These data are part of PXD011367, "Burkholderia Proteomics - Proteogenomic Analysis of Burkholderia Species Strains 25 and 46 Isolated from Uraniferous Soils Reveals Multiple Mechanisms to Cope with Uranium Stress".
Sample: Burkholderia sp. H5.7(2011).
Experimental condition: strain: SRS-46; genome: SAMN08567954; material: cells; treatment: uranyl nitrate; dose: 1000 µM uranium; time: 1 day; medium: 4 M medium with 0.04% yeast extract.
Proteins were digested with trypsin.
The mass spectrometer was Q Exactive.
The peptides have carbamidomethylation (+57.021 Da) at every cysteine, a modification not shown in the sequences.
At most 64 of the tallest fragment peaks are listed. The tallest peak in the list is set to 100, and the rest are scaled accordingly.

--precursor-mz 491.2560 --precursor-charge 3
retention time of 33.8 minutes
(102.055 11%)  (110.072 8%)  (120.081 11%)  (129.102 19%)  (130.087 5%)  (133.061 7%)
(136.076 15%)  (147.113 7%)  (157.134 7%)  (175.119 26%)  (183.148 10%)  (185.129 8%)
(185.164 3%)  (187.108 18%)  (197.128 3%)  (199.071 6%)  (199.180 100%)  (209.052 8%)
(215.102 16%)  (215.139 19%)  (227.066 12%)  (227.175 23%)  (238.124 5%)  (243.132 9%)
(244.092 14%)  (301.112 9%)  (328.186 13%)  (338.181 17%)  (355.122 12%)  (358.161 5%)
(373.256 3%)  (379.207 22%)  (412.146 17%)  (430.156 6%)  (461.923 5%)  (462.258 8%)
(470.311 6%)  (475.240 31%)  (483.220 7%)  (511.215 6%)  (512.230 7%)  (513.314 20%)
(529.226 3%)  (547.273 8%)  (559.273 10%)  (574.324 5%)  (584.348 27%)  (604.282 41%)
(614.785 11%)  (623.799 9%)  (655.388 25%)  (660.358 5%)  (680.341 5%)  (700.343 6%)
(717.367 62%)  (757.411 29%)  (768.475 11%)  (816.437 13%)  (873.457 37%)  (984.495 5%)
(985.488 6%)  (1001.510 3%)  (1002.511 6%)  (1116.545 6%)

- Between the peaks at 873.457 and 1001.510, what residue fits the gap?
  Peak-to-peak difference 128.053; matches glutamine (Q), residue mass 128.059.

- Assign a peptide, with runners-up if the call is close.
  LLEDQGVIEHYR
Estimated confidence: 99%
Next best: -

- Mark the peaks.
  a2 at 199.180; y5 at 717.367; y4 at 604.282; y7 at 873.457; y3 at 475.240; y1 at 175.119; b2 at 227.175; int. LE-CO at 215.139; y2 at 338.181; immonium Y at 136.076; int. DQ at 244.092; y6 at 816.437; y10-NH3²⁺ at 614.785; immonium E at 102.055; b10-NH3²⁺ at 559.273; int. LE at 243.132; int. DQG at 301.112; immonium H at 110.072; y5-NH3 at 700.343; int. EDQG at 430.156; y9 at 1116.545; int. LED at 358.161; y3²⁺ at 238.124; y8-NH3 at 984.495; y8 at 1001.510

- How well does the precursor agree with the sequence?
  The error is -0.4 ppm, given a calculated m/z of 491.2562.

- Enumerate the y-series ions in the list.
  y1, y2, y3, y4, y5, y6, y7, y8 and y9.

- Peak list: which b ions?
  b2.

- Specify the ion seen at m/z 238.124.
  m/z 238.124: y3²⁺, the last 3 residues (HYR), charge 2+.